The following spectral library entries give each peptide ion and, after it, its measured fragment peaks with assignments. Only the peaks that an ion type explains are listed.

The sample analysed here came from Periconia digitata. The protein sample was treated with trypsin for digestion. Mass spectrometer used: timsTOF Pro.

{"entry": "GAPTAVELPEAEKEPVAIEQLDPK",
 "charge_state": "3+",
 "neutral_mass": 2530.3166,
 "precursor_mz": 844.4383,
 "masses": [380.196,498.274,555.310,711.849,721.377,729.375,739.393,801.757,842.463,953.506,1067.561,1103.082,1109.612,1202.132,1618.818,1792.923,2018.003,2134.114,2205.156,2288.169,2306.215,2386.230,2403.252,2474.307],
 "heights": [2,2,2,4,1,2,4,5,2,2,2,2,4,5,3,9,2,29,8,3,6,11,100,3],
 "ion": ["b5-H2O","y9-NH3++","y10++","b14++","b8-H2O","y6","b8","y22+++","y7","y17++","y19++","y20++","y10","y22++","b16","y16","y18-NH3","y19","y20","b22","y21","y22-NH3","y22","y23"]}
Confidence: very strong, 99%

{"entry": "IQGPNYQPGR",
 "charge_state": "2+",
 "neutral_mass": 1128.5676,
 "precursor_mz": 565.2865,
 "masses": [242.144,329.189,436.197,457.246,620.311,717.331,734.357,784.358,801.398,831.401,871.401,888.426,1016.488,1129.560],
 "heights": [3,7,2,6,8,1,8,2,3,24,4,100,19,27],
 "ion": ["b2","y3","y8-NH3++","y4","y5","y6-NH3","y6","b7-NH3","b7","y7","y8-NH3","y8","y9","precursor"]}
Confidence: very strong, 99%